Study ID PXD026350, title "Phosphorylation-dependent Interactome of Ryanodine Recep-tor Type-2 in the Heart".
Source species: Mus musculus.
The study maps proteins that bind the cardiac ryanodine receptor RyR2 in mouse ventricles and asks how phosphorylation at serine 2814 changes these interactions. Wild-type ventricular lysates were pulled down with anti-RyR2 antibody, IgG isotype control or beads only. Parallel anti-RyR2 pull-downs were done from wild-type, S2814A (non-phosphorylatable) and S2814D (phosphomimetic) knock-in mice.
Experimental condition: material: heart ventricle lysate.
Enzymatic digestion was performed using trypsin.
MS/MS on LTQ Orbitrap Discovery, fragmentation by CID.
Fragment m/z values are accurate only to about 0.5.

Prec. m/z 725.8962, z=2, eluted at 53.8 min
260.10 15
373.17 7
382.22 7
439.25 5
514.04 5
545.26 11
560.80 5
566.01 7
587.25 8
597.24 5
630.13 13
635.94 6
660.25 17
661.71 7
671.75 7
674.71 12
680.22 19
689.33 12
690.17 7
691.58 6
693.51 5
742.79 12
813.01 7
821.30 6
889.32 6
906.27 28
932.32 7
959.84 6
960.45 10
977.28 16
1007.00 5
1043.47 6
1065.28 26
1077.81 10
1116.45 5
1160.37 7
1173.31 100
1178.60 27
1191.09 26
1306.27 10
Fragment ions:
y2+ +KI: 260.10
y3+ +I: 373.17
y5+ +AT: 545.26
y7+ +LY: 821.30
y9+ +DE: 1065.28
y10+ +I: 1178.60
b5+: 630.13
b7+ +LY: 906.27
b8+ +A: 977.28
b11++ +TIK: 660.25
y8-H2O+: 932.32
b7-NH3+: 889.32
b10-H2O+: 1173.31
Likeliest peptide: [+57.0215]-SQIDELYATIKI
Estimated confidence: 90%
Modified residues: carbamidomethylation on the N-terminus
Molecular formula: C65H107N15O22
Calculated mass: 1449.7715 Da
Error: +4.4 ppm
Explained intensity: 55%
Bond coverage: 8 of 11
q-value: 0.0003
Protein: Long-chain-fatty-acid--CoA ligase 1 (Acsl1, P41216)
Protein positions: 688-699
Organism: Mus musculus
Measured neutral mass: 1449.778 Da
Order not fixed by the main ion series: S1-Q2, D4-E5, L6-Y7